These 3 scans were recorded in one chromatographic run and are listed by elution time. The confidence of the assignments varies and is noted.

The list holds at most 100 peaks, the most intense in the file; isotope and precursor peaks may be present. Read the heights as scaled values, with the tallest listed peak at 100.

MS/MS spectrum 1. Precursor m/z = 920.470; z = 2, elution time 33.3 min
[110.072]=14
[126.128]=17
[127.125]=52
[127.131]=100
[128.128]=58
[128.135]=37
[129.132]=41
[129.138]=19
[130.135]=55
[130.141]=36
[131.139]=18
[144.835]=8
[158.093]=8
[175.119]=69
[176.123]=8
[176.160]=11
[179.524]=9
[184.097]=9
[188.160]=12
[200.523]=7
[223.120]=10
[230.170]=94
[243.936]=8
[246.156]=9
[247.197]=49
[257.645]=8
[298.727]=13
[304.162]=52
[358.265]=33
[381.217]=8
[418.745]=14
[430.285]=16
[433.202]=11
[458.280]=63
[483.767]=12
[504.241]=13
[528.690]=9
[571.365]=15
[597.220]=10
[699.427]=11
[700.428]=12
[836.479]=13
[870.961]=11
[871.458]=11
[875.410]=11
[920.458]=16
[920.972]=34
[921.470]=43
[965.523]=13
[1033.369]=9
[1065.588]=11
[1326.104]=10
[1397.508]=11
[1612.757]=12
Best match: (+229.16)-K(+100.02)IQHELEEAEER
How sure: tentative
Could also be: (+229.16)-K(+100.02)LQHELEEAEER [tentative]
These differ only by I and L, which have the same mass.
Fragment matches, taking the likeliest candidate: 110.07 -> immonium H, 126.13 -> reporter ion, 127.13 -> reporter ion, 127.13 -> reporter ion, 128.13 -> reporter ion, 128.14 -> reporter ion, 129.13 -> reporter ion, 129.14 -> reporter ion, 130.14 -> reporter ion, 130.14 -> reporter ion, 131.14 -> reporter ion, 158.09 -> y1-NH3+, 175.12 -> y1+, 176.12 -> y1+ isotope, 230.17 -> cleaved tag, 304.16 -> y2+, 430.29 -> a1+, 433.20 -> y3+, 458.28 -> b1+, 504.24 -> y4+, 571.37 -> b2+, 699.43 -> b3+, 836.48 -> b4+, 875.41 -> y7+, 965.52 -> b5+

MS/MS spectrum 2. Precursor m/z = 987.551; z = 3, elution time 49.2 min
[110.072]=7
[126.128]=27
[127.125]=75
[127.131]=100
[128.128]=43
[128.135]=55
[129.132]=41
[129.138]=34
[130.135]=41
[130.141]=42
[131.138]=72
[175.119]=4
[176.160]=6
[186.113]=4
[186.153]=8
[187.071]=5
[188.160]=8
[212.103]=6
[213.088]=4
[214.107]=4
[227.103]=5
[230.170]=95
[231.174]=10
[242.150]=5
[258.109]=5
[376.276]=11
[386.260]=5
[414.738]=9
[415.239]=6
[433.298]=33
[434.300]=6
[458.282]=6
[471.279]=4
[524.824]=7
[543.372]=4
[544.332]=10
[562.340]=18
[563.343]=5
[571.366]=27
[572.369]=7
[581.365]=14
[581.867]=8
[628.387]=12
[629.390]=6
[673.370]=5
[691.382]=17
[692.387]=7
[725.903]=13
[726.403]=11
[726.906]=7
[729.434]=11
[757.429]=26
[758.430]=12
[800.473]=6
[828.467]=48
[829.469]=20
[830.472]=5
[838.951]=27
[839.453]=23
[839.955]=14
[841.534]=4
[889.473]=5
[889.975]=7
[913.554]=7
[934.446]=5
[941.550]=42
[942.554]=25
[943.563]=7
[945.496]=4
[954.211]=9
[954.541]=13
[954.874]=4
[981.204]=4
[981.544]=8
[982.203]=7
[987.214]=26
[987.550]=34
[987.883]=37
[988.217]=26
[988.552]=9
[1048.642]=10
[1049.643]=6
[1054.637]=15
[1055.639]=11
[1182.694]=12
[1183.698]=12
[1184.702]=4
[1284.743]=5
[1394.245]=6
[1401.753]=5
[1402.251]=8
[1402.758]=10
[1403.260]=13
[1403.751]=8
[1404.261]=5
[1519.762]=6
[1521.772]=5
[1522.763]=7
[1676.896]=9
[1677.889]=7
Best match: (+229.16)-LK(+100.02)GEALLQTPEC(+57.02)EIK(+229.16)EEGK(+229.16) via the M+1 peak
How sure: good
Elemental formula: C121[13C]12H222N27[15N]3O42S
Theoretical neutral mass: 2958.6192 Da
Fragment matches: 126.13 -> reporter ion, 127.13 -> reporter ion, 127.13 -> reporter ion, 128.13 -> reporter ion, 128.14 -> reporter ion, 129.13 -> reporter ion, 129.14 -> reporter ion, 130.14 -> reporter ion, 130.14 -> reporter ion, 131.14 -> reporter ion, 187.07 -> GE internal, 227.10 -> PE internal, 230.17 -> cleaved tag, 231.17 -> cleaved tag isotope, 242.15 -> LQ internal, 258.11 -> GEA internal, 376.28 -> y1+, 414.74 -> b5++, 415.24 -> b5++ isotope, 433.30 -> y2+, 434.30 -> y2+ isotope, 471.28 -> b6++, 524.82 -> y5++, 543.37 -> a2+, 544.33 -> y3-H2O+, 562.34 -> y3+, 563.34 -> y3+ isotope, 571.37 -> b2+, 572.37 -> b2+ isotope, 581.37 -> y6++, 581.87 -> y6++ isotope, 628.39 -> b3+, 629.39 -> b3+ isotope, 673.37 -> y4-H2O+, 691.38 -> y4+, 692.39 -> y4+ isotope, 725.90 -> y8++, 726.40 -> y8++ isotope, 726.91 -> y8++ 2nd isotope, 729.43 -> a4+, 757.43 -> b4+, 758.43 -> b4+ isotope, 800.47 -> a5+, 828.47 -> b5+, 829.47 -> b5+ isotope, 830.47 -> b5+ 2nd isotope, 838.95 -> y10++, 839.45 -> y10++ isotope, 839.96 -> y10++ 2nd isotope, 889.47 -> y11++, 889.98 -> y11++ isotope, 913.55 -> a6+, 941.55 -> b6+, 942.55 -> b6+ isotope, 943.56 -> b6+ 2nd isotope, 981.20 -> precursor-H2O+++, 981.54 -> precursor-H2O+++ isotope, 987.21 -> precursor+++, 987.55 -> precursor+++ isotope, 987.88 -> precursor+++ 2nd isotope, 988.22 -> precursor+++ 3rd isotope, 1048.64 -> y5+, 1049.64 -> y5+ isotope, 1054.64 -> b7+, 1055.64 -> b7+ isotope, 1182.69 -> b8+, 1183.70 -> b8+ isotope, 1184.70 -> b8+ 2nd isotope, 1676.90 -> y10+, 1677.89 -> y10+ isotope

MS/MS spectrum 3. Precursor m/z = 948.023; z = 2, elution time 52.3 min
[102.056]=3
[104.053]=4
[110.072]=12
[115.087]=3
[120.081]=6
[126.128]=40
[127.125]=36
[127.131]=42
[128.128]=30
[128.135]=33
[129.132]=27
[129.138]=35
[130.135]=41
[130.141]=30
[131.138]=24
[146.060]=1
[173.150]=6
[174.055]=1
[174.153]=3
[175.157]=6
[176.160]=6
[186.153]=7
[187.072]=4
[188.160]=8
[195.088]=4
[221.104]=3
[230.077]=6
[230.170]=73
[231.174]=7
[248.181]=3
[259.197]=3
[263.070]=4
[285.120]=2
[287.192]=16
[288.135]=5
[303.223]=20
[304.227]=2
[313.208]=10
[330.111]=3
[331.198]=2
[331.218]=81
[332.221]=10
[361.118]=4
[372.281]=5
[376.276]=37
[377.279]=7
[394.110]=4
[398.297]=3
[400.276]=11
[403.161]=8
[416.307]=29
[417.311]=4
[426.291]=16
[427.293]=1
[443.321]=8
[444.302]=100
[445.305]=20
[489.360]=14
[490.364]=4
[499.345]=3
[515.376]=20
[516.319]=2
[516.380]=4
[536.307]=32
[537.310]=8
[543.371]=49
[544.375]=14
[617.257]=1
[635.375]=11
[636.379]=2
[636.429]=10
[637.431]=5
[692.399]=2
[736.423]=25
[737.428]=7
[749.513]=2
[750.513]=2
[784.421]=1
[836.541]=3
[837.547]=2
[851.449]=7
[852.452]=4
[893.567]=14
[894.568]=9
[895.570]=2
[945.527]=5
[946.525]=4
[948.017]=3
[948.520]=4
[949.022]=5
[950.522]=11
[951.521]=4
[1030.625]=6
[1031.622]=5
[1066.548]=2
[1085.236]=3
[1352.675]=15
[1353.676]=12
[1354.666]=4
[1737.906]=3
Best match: (+229.16)-TIVPW(+3.99)DVDTVC(+57.02)K(+229.16)
How sure: good
Elemental formula: C79[13C]8H141N17[15N]2O25S
Theoretical neutral mass: 1894.0276 Da
Fragment matches: 126.13 -> reporter ion, 127.13 -> reporter ion, 127.13 -> reporter ion, 128.13 -> reporter ion, 128.14 -> reporter ion, 129.13 -> reporter ion, 129.14 -> reporter ion, 130.14 -> reporter ion, 130.14 -> reporter ion, 131.14 -> reporter ion, 230.17 -> cleaved tag, 231.17 -> cleaved tag isotope, 288.14 -> PW(+3.99) internal, 303.22 -> a1+, 304.23 -> a1+ isotope, 331.22 -> b1+, 332.22 -> b1+ isotope, 376.28 -> y1+, 377.28 -> y1+ isotope, 403.16 -> PW(+3.99)D internal, 416.31 -> a2+, 417.31 -> a2+ isotope, 426.29 -> b2-H2O+, 427.29 -> b2-H2O+ isotope, 444.30 -> b2+, 445.31 -> b2+ isotope, 515.38 -> a3+, 516.38 -> a3+ isotope, 536.31 -> y2+, 537.31 -> y2+ isotope, 543.37 -> b3+, 544.38 -> b3+ isotope, 617.26 -> PW(+3.99)DVD internal, 635.38 -> y3+, 636.38 -> y3+ isotope, 736.42 -> y4+, 737.43 -> y4+ isotope, 851.45 -> y5+, 852.45 -> y5+ isotope, 945.53 -> b6+, 946.53 -> b6+ isotope, 948.02 -> precursor++, 948.52 -> precursor++ isotope, 949.02 -> precursor++ 2nd isotope, 950.52 -> y6+, 951.52 -> y6+ isotope, 1352.68 -> y9+, 1353.68 -> y9+ isotope

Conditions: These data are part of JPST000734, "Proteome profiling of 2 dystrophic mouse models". Taxon: Mus musculus. Experimental condition: strain: C57BL/6 background; material: tibialis anterior muscle; health: mixed: healthy and Duchenne muscular dystrophy models; time: 80 weeks of age; multiplexed genotypes: wild type, mdx, mdx52 (3 mice each); fraction: IEF fraction 33. Enzymatic digestion was performed using trypsin. Peptides were fragmented with HCD and the spectra were recorded on Q Exactive.